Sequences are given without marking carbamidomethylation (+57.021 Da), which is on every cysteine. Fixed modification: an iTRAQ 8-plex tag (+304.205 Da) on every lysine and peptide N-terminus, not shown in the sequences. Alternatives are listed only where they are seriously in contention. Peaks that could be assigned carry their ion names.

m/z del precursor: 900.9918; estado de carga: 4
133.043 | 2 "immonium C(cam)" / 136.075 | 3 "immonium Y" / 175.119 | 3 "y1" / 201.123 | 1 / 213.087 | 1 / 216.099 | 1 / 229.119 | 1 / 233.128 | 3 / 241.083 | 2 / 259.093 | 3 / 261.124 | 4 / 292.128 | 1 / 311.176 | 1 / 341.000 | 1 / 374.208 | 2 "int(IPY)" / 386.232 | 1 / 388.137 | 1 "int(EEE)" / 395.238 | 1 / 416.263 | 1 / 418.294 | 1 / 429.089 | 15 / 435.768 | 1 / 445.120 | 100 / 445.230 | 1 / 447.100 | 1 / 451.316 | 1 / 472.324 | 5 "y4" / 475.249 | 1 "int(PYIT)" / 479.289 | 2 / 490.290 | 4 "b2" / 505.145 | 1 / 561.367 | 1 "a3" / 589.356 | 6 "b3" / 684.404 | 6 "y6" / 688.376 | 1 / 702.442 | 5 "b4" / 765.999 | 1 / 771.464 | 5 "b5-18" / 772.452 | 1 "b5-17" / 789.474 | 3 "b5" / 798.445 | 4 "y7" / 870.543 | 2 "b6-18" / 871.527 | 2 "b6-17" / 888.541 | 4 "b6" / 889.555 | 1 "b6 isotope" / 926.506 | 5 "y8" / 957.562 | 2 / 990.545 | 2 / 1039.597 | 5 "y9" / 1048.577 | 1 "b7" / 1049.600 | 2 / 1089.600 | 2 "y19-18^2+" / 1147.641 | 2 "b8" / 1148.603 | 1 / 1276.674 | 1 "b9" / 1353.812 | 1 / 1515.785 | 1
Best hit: GQVLSVCVEEENIIPYITNVLQNPDLALR
Match probability: 90%
Precursor mass error: +5.7 ppm | Bonds covered: 14 of 28 | Protein match: Clathrin heavy chain 1 (Cltc, P11442)

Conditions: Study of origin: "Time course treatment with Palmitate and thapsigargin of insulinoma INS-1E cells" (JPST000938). Sample from Rattus rattus. Sample details: material: INS-1E insulinoma cells; strain: INS-1E. The digesting enzyme was trypsin. Precursors were fragmented using HCD; instrument: LTQ Orbitrap Velos.